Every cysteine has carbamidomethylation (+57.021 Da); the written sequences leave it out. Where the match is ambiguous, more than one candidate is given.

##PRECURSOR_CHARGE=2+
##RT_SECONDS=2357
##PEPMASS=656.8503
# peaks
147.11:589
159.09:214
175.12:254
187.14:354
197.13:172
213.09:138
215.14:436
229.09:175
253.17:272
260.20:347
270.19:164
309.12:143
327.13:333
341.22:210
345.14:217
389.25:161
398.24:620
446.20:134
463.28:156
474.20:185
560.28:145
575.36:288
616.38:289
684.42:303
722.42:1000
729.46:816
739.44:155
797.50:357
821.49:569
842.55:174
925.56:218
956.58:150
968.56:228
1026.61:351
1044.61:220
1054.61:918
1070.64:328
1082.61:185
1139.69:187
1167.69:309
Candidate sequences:
1) ETNFVFSSLLR [near certain, 99%]
Modified residues: none; Chemical formula: C60H93N15O18; Cleavages seen: 6 of 10; Observed mass: 1311.686 Da; Order taken from the database: E1-T2, S7-L10
Assignments: 175.12 is y1, 213.09 is b2-H2O, 270.19 is y2-H2O, 327.13 is b3-H2O, 345.14 is b3, 474.20 is b4-H2O, 575.36 is y5, 722.42 is y6, 821.49 is y7, 968.56 is y8, 1082.61 is y9
Looks chimeric with: EINNILNIITR [z=2] - 389.25 is y3, 616.38 is y5, 729.46 is y6, 842.55 is y7

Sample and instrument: Sample details: organism: Plasmodium falciparum; strain: NF54; extract: streptavidin pull-down of biotinylated proteins; method: nanoLC-MS/MS Orbitrap Exploris 480 DDA positive mode. Protein cleavage by trypsin. Fragmentation: HCD.